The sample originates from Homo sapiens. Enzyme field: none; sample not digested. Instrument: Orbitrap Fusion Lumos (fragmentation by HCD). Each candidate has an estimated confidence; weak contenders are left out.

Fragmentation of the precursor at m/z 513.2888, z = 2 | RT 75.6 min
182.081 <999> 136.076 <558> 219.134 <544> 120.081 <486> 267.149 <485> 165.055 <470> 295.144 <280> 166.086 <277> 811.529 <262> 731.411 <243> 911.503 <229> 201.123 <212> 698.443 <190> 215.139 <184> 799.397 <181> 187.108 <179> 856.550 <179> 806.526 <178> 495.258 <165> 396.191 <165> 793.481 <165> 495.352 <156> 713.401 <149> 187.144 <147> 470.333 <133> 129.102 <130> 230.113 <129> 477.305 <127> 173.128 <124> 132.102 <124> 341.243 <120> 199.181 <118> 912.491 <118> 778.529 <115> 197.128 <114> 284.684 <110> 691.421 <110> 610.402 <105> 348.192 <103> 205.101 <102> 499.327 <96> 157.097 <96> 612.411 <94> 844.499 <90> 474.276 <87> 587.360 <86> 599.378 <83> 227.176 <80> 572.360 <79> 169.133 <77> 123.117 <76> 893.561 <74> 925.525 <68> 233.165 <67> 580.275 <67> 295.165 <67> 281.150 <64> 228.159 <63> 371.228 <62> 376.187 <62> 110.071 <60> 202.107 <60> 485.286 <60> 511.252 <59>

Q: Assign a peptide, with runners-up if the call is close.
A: TMKILGSLY
Match confidence: 99%
Could also be: none close

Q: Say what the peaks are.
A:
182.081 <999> [y1] 136.076 <558> [immonium Y] 219.134 <544> [?] 120.081 <486> [?] 267.149 <485> [?] 165.055 <470> [?] 295.144 <280> [?] 166.086 <277> [?] 811.529 <262> [?] 731.411 <243> [b7] 911.503 <229> [?] 201.123 <212> [?] 698.443 <190> [?] 215.139 <184> [?] 799.397 <181> [?] 187.108 <179> [?] 856.550 <179> [?] 806.526 <178> [?] 495.258 <165> [?] 396.191 <165> [?] 793.481 <165> [y7] 495.352 <156> [?] 713.401 <149> [b7-H2O] 187.144 <147> [?] 470.333 <133> [?] 129.102 <130> [?] 230.113 <129> [?] 477.305 <127> [?] 173.128 <124> [?] 132.102 <124> [?] 341.243 <120> [?] 199.181 <118> [?] 912.491 <118> [?] 778.529 <115> [?] 197.128 <114> [?] 284.684 <110> [?] 691.421 <110> [?] 610.402 <105> [?] 348.192 <103> [?] 205.101 <102> [a2] 499.327 <96> [?] 157.097 <96> [?] 612.411 <94> [?] 844.499 <90> [b8] 474.276 <87> [b4] 587.360 <86> [b5] 599.378 <83> [?] 227.176 <80> [?] 572.360 <79> [?] 169.133 <77> [?] 123.117 <76> [?] 893.561 <74> [?] 925.525 <68> [?] 233.165 <67> [?] 580.275 <67> [?] 295.165 <67> [y2] 281.150 <64> [?] 228.159 <63> [?] 371.228 <62> [internal-ILGS] 376.187 <62> [?] 110.071 <60> [?] 202.107 <60> [?] 485.286 <60> [?] 511.252 <59> [?]

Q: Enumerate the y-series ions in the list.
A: y1, y2 and y7.